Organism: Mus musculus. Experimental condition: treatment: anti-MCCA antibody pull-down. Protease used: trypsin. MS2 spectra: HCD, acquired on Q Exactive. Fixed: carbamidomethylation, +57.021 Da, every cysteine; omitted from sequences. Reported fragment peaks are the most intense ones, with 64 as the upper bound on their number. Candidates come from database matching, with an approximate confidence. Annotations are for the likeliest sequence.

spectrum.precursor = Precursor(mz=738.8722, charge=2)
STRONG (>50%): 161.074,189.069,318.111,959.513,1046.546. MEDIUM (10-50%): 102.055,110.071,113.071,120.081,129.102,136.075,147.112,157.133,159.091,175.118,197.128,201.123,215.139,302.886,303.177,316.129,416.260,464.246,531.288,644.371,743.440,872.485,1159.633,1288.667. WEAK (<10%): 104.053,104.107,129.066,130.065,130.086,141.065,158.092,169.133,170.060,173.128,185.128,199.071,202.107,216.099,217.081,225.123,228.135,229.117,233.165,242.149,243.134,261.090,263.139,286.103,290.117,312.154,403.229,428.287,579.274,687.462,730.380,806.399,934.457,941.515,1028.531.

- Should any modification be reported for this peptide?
  No reportable modification.

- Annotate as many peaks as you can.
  {"y1": 175.118, "y2": 303.177, "y3": 416.260, "y4": 531.288, "y5": 644.371, "y6": 743.440, "y7": 872.485, "y8": 959.513, "y9": 1046.546, "y10": 1159.633, "y11": 1288.667, "b2": 189.069, "b3": 318.111, "y1-NH3": 158.092, "y9-H2O": 1028.531, "a2": 161.074, "a3": 290.117, "internal LS-CO": 173.128, "internal SE-H2O": 199.071, "internal LS": 201.123, "internal EL-CO": 215.139, "internal SE": 217.081, "internal EL-H2O": 225.123, "internal EV": 229.117, "internal IQ": 242.149, "internal EL": 243.134, "internal ME": 261.090, "immonium E": 102.055, "immonium M": 104.053}

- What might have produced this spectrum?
  GMELSSEVLDIQR (0.99)
Probably mixed in: WELLQQVDTSTR [z=2] - b2 316.129, y4 464.246, y5 579.274, y7 806.399, y8 934.457